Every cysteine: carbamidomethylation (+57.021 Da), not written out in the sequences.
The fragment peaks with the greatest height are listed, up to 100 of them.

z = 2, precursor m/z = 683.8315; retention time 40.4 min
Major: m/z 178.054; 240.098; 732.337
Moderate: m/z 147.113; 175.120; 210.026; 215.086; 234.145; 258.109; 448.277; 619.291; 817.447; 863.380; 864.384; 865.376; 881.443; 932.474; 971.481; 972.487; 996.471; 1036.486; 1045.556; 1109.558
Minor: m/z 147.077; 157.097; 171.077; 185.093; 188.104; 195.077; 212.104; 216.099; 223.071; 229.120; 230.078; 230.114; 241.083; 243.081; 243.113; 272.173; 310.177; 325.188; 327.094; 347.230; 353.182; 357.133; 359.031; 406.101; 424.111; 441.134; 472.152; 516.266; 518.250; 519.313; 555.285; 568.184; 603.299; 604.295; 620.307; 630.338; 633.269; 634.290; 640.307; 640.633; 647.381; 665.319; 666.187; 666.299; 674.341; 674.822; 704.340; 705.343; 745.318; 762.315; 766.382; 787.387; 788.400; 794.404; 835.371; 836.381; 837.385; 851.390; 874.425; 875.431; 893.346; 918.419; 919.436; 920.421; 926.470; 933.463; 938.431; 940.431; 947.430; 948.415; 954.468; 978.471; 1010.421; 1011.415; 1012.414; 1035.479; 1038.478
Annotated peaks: 147.11 -> y1 | 230.11 -> a2 | 234.15 -> y2 | 240.10 -> b2-H2O | 241.08 -> b2-NH3 | 258.11 -> b2 | 347.23 -> y3 | 353.18 -> b3-H2O | 448.28 -> y4 | 519.31 -> y5 | 555.29 -> y10 2+ | 647.38 -> y6 | 674.82 -> p-H2O 2+ | 794.40 -> y7 | 817.45 -> y8-CH4SO | 881.44 -> y8 | 932.47 -> y9-CH4SO | 996.47 -> y9 | 1045.56 -> y10-CH4SO | 1109.56 -> y10
Likeliest peptide: EQLDSM[Oxidation]QATLSK (firm, 99%)
Modified residues: oxidation on M6 | Elemental formula: C55H95N15O23S | Mass error: +2.8 ppm | Stretches of unproven order: E1-Q2
Probable second peptide in the scan: RVMESEMM[Oxidation]PSGDGQTM[Oxidation]VK (3+), giving 732.34 -> b6 | 851.39 -> y8 | 863.38 -> b7 | 938.43 -> y9 | 1035.48 -> y10

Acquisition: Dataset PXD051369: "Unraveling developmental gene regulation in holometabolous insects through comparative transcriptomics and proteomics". The origin of the sample is Bombyx mori. Experimental condition: material: whole animal; time: pupa, day 3 post-pupation; stage: pupa. Enzyme used for proteolysis: trypsin. Fragment spectra were generated by HCD and measured on Orbitrap Exploris 480.